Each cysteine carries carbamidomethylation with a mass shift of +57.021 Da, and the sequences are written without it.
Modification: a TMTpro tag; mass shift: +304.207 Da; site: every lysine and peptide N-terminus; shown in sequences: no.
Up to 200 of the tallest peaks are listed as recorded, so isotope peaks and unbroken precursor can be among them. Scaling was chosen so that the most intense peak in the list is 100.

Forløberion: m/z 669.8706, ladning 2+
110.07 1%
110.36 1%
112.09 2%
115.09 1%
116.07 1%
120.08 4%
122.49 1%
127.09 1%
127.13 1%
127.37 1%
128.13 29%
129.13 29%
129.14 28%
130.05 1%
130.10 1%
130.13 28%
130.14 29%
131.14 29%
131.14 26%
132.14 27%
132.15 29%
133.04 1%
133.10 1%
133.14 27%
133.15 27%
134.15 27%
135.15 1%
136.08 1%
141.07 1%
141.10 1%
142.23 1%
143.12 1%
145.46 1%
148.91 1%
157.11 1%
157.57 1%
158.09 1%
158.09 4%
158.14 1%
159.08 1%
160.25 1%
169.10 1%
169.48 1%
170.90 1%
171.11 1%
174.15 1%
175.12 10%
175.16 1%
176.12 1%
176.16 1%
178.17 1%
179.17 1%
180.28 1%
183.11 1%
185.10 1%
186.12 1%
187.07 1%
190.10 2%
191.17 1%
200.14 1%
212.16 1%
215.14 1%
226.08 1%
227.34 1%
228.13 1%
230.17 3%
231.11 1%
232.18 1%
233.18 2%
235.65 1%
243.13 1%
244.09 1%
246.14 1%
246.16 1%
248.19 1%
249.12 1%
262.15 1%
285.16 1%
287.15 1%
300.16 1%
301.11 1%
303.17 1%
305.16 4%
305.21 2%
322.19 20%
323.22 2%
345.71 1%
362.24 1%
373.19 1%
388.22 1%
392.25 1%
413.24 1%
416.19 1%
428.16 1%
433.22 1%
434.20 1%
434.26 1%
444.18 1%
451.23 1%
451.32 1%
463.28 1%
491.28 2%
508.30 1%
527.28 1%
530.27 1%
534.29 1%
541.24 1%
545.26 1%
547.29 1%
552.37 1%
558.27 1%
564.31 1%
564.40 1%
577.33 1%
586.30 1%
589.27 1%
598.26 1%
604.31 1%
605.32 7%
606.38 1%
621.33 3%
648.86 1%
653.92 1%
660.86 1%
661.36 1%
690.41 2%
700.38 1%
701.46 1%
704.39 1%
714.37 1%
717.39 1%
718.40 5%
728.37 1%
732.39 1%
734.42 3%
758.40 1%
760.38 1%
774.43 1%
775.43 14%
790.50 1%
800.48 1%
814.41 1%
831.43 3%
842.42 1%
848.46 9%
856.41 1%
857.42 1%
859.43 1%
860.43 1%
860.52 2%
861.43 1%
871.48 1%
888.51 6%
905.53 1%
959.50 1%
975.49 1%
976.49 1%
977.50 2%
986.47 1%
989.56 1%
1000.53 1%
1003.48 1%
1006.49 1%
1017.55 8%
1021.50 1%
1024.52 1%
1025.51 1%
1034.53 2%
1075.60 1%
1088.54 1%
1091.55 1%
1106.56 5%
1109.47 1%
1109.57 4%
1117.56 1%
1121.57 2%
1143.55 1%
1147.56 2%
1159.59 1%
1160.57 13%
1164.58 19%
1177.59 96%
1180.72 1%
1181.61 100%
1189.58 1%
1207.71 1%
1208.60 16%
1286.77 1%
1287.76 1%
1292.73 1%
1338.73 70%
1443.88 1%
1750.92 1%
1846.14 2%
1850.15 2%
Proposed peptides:
1) GENLGLEFR: very high, 99%
Modifications: only the fixed ones; Theoretical neutral mass: 1337.7264 Da; Precursor neutral mass: 1337.727 Da; Residues the ladder does not order: none
Fragment assignments:
112.09: imm(R-NH3)
120.08: imm(F)
127.13: tag reporter
128.13: tag reporter
129.13: tag reporter
129.14: tag reporter
130.13: tag reporter
130.14: tag reporter
131.14: tag reporter
131.14: tag reporter
132.14: tag reporter
132.15: tag reporter
133.14: tag reporter
133.15: tag reporter
134.15: tag reporter
135.15: tag reporter
157.11: y1-H2O
158.09: y1-NH3
175.12: y1
176.12: y1 M+1
285.16: int NLG
300.16: int GLE
305.16: y2-NH3
305.21: cleaved tag
322.19: y2
362.24: b1
413.24: int LGLE
433.22: y3-H2O
434.20: y3-NH3
451.23: y3
463.28: a2
491.28: b2
547.29: y4-NH3
564.31: y4
577.33: a3
604.31: y5-NH3
605.32: b3
621.33: y5
660.86: precursor-H2O^2
661.36: precursor-NH3^2
690.41: a4
717.39: y6-NH3
718.40: b4
734.42: y6
758.40: b5-NH3
775.43: b5
831.43: y7-NH3
848.46: y7
860.52: a6
871.48: b6-NH3
888.51: b6
959.50: y8-H2O
977.50: y8
989.56: a7
1000.53: b7-NH3
1017.55: b7
1338.73: precursor

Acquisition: The sample analysed here came from Rattus norvegicus. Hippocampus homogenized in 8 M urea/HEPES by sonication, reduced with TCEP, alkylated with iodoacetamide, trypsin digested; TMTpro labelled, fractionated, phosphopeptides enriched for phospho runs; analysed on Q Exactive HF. Experimental condition: material: hippocampus; time: aged (70 weeks old at start); tmt mix: ethanol gavage and water gavage rats; fraction: 21. For digestion, trypsin was used. Mass spectrometer: Q Exactive HF.